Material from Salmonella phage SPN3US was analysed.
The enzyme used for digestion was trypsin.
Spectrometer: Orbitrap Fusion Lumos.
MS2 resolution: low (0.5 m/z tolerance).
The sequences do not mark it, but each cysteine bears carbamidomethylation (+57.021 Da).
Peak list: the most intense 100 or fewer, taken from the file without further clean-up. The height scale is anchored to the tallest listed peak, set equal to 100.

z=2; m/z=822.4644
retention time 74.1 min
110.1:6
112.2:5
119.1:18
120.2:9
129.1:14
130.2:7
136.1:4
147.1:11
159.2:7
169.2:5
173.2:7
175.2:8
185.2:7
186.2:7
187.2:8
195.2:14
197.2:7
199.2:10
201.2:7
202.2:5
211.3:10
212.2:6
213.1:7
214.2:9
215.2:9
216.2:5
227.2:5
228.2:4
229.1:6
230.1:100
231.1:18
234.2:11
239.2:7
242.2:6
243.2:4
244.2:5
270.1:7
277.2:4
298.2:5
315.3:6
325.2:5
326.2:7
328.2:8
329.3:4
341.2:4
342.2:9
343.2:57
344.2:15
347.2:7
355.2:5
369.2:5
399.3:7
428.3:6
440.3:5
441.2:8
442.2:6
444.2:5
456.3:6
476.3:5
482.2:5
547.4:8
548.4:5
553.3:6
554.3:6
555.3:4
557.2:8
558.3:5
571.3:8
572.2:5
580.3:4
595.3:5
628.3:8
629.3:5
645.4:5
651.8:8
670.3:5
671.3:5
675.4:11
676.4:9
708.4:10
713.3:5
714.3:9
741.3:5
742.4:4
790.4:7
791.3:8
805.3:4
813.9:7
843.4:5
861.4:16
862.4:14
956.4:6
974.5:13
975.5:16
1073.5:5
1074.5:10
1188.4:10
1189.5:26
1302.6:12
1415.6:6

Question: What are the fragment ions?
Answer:
| m/z | ion |
|---|---|
| 147.1 | y(1) +K |
| 234.2 | y(2) +S |
| 347.2 | y(3) +L |
| 476.3 | y(4) +E |
| 547.4 | y(5) +A |
| 675.4 | y(6) +K |
| 790.4 | y(7) +D |
| 861.4 | y(8) +A |
| 974.5 | y(9) +I |
| 1073.5 | y(10) +V |
| 708.4 | y(13)²⁺ +LID |
| 230.1 | b(2) +TQ |
| 343.2 | b(3) +L |
| 456.3 | b(4) +I |
| 571.3 | b(5) +D |
| 670.3 | b(6) +V |
| 129.1 | y(1)-H2O |
| 843.4 | y(8)-H2O |
| 213.1 | b(2)-NH3 |
| 325.2 | b(3)-H2O |
| 326.2 | b(3)-NH3 |
| 553.3 | b(5)-H2O |
| 554.3 | b(5)-NH3 |
| 315.3 | a(3) |
| 428.3 | a(4) |

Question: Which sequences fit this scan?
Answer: TQLIDVIADKAELSK 99%